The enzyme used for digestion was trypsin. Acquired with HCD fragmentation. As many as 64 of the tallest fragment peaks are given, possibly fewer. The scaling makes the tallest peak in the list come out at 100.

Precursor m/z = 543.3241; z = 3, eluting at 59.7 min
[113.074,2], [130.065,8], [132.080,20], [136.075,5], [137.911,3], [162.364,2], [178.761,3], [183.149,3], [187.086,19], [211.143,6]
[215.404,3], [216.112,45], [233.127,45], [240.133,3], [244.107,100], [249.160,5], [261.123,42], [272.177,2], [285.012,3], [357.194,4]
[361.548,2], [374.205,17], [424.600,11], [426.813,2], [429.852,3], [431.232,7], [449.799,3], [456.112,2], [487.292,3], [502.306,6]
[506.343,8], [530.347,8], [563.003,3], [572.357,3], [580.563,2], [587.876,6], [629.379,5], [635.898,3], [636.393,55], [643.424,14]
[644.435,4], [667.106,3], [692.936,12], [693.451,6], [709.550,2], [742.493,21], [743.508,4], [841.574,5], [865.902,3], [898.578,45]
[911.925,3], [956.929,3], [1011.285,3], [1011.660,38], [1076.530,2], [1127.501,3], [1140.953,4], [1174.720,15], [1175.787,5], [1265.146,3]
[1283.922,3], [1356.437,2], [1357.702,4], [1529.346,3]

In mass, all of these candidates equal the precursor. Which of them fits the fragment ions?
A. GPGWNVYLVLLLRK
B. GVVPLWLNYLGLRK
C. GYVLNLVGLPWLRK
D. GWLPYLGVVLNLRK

Candidate D. The b and y ions that match come to 0 for A, 0 for B, 0 for C and 14 for D.

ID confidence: very strong, 99%
Assignments:
m/z 530.347: y(4)
m/z 643.424: y(5)
m/z 742.493: y(6)
m/z 841.574: y(7)
m/z 898.578: y(8)
m/z 449.799: y(8) 2+
m/z 1011.660: y(9)
m/z 506.343: y(9) 2+
m/z 1174.720: y(10)
m/z 587.876: y(10) 2+
m/z 636.393: y(11) 2+
m/z 424.600: y(11) 3+
m/z 692.936: y(12) 2+
m/z 244.107: b(2)
m/z 357.194: b(3)
m/z 216.112: a(2)
m/z 183.149: LP-CO internal
m/z 211.143: LP internal
m/z 233.127: PY-CO internal
m/z 261.123: PY internal
m/z 374.205: LPY internal
m/z 487.292: LPYL internal
m/z 136.075: imm. Y